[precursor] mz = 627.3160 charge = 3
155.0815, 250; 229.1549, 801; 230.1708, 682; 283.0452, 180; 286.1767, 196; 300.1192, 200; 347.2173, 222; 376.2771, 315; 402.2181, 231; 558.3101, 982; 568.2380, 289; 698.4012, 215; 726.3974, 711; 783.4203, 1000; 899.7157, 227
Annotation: y2 at 229.1549, y3 at 286.1767, b2 at 402.2181, b4 at 558.3101, b6 at 726.3974, b7 at 783.4203, a6 at 698.4012, int. GP at 155.0815, int. P[Oxidation]GE at 300.1192, int. PP[Oxidation]GENG at 568.2380, intact tag at 230.1708
What it could be:
1. [TMT6plex]-GDVGPAGPP[Oxidation]GENGMIGPL [80%]
2. [TMT6plex]-GDVGPAGPPGENGM[Oxidation]IGPL [5%]
3. [TMT6plex]-GDVGPAGP[Oxidation]PGENGMIGPL [5%]
Too few site-determining ions to place the modification firmly.
Taxon: Danio rerio
Measured neutral mass: 1878.926 Da

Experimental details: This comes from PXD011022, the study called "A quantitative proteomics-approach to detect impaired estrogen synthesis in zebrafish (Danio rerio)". The sample comes from Danio rerio. Cleaved with trypsin. Spectra from Q Exactive.